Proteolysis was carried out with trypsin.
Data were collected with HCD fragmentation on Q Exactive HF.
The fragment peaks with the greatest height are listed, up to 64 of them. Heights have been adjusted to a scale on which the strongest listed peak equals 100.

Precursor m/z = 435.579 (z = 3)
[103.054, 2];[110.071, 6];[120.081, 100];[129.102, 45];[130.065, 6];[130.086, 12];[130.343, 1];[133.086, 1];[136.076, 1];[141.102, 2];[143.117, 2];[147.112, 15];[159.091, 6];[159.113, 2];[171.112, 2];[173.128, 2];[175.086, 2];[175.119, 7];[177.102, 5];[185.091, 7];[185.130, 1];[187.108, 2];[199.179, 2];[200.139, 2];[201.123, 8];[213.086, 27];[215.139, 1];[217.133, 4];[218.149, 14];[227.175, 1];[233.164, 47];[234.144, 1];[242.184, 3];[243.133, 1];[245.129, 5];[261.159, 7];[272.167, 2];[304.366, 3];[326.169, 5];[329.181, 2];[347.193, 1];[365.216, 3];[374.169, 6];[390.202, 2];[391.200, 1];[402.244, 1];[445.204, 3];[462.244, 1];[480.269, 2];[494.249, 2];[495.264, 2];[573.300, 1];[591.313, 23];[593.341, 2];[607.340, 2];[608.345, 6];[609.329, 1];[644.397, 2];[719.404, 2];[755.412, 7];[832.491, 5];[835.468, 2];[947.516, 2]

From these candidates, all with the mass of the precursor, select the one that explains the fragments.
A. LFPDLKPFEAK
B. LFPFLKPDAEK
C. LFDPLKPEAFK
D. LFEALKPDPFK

Which one? A, LFPDLKPFEAK. Match counts for b and y ions: 8 for A, 4 for B, 6 for C and 3 for D.

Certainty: 99%
Interpreted peaks: imm. F (120.081); a2 (233.164); y1-H2O (129.102); internal PD (213.086); y5 (591.313); y1 (147.112); y2 (218.149); y1-NH3 (130.086); y2-NH3 (201.123); internal PD-CO (185.091); b2 (261.159); internal PFE (374.169); internal PDL (326.169); internal FP (245.129); y7 (832.491); internal FP-CO (217.133); internal PFEA (445.204); internal LK (242.184); y3-H2O (329.181); y6 (719.404); y2-H2O (200.139); y8 (947.516); y3 (347.193); y5-H2O (573.300)